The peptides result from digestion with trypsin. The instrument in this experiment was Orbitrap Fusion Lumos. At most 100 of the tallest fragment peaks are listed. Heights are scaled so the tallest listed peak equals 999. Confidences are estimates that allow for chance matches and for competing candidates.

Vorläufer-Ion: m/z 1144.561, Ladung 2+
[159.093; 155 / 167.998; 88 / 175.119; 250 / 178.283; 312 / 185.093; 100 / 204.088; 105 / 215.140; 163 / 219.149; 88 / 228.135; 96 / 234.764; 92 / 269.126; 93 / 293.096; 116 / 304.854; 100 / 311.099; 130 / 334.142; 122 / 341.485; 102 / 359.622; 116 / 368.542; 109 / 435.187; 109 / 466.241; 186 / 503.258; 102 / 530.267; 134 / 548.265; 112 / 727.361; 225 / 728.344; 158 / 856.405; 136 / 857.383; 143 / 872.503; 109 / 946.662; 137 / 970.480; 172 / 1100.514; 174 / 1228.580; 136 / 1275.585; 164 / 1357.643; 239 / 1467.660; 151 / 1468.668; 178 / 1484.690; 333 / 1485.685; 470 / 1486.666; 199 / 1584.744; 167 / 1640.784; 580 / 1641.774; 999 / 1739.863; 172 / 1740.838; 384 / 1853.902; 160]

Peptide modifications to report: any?
Yes. To report: deamidation on N3.

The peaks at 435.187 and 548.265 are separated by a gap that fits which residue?
The residue mass of leucine or isoleucine (L/I) is 113.084, which matches the gap of 113.078.

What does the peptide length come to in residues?
It has 19 residues.

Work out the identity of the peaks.
y1 +R	175.119
y3 +QY	466.241
y5 +FN	727.361
y6 +E	856.405
y8 +ML	1100.514
y10 +QE	1357.643
y11 +Q	1485.685
y12 +V	1584.744
y13 +G	1641.774
y14 +V	1740.838
y15 +L	1853.902
b3 +FAN(deam)	334.142
b4 +T	435.187
b5 +L	548.265
y11-H2O	1467.660
y11-NH3	1468.668
b5-H2O	530.267
internal TL	215.140
internal VQ	228.135

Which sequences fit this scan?
FAN(deam)TLVGVQQEMLEFNQYR (very likely) or FAN(deam)TLVGVQEQMLEFNQYR (long shot)
Two adjacent residues could be the other way round.